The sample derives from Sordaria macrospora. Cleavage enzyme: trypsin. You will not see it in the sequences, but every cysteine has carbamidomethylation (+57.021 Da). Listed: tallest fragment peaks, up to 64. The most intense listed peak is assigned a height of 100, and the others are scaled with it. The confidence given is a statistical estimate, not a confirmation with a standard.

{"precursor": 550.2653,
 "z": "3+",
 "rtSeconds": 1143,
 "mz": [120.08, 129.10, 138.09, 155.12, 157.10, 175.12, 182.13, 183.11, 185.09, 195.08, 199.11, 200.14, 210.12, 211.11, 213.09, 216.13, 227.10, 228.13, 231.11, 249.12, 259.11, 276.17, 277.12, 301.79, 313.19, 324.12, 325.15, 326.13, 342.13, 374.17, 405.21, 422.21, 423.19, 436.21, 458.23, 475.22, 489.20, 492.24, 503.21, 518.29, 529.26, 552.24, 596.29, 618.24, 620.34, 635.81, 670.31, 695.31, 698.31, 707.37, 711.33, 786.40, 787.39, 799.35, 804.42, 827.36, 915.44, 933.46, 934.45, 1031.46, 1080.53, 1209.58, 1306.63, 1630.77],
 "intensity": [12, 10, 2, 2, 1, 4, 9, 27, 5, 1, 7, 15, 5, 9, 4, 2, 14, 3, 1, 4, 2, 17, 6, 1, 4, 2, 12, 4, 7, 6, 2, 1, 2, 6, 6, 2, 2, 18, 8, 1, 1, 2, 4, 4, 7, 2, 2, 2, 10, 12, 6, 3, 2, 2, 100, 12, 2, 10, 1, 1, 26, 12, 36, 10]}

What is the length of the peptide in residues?
14 residues.

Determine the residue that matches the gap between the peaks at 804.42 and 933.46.
The separation is 129.04, consistent with glutamate (E) at residue mass 129.04.

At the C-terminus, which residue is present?
Arginine (R).

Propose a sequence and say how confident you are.
QVDPEFEPSKSETR
Match probability: 0.99
Alternative assignments: none found

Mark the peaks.
mz,ion
175.12,y1 +R
276.17,y2 +T
405.21,y3 +E
492.24,y4 +S
620.34,y5 +K
707.37,y6 +S
804.42,y7 +P
933.46,y8 +E
1080.53,y9 +F
1209.58,y10 +E
1306.63,y11 +P
436.21,y11+++
711.33,y12++ +D
228.13,b2 +QV
475.22,y4-NH3
787.39,y7-NH3
458.23,y8-H2O++
596.29,y10-H2O++
210.12,b2-H2O
211.11,b2-NH3
325.15,b3-H2O
326.13,b3-NH3
422.21,b4-H2O
423.19,b4-NH3
698.31,b6-H2O
827.36,b7-H2O
200.14,a2
157.10,internal PS-CO
185.09,internal PS
199.11,internal PE-CO
213.09,internal DP
216.13,internal SK
227.10,internal PE
249.12,internal EF-CO
259.11,internal EF-H2O
277.12,internal EF
313.19,internal PSK
324.12,internal DPE-H2O
342.13,internal DPE
374.17,internal PEF
489.20,internal DPEF
503.21,internal PEFE
529.26,internal PSKSE
120.08,immonium F